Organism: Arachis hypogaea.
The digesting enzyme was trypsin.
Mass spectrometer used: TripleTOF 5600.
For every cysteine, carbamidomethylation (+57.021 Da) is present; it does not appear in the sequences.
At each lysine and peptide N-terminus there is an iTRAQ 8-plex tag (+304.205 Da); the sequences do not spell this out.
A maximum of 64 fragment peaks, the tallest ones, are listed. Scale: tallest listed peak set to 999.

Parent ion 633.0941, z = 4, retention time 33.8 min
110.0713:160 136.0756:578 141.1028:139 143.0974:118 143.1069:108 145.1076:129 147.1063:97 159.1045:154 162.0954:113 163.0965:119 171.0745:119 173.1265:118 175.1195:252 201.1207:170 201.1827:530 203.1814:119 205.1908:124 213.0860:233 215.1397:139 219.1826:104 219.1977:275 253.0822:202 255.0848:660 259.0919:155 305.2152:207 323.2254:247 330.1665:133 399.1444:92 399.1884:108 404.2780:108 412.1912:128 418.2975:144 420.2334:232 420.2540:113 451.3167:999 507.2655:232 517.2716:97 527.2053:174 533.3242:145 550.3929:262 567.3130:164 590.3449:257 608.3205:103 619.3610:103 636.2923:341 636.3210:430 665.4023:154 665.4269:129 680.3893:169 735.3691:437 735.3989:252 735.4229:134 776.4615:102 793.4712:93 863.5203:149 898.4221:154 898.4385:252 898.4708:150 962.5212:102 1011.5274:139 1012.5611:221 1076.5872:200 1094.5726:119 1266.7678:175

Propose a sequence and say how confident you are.
SDEVYITVELPDAQDVK (confidence 99%)

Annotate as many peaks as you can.
451.3167 [y1] | 136.0756 [immonium Y] | 735.3691 [b4] | 636.3210 [b3] | 550.3929 [y2] | 898.4385 [b5] | 507.2655 [b2] | 1076.5872 [y7] | 527.2053 [internal PDAQD] | 665.4023 [y3] | 1011.5274 [b6] | 330.1665 [internal TVE] | 1094.5726 [b7-H2O] | 608.3205 [a3] | 962.5212 [y6-NH3] | 793.4712 [y4]

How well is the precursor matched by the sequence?
Error in ppm: +0.1 (calculated m/z 633.0941).

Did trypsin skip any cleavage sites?
None were missed.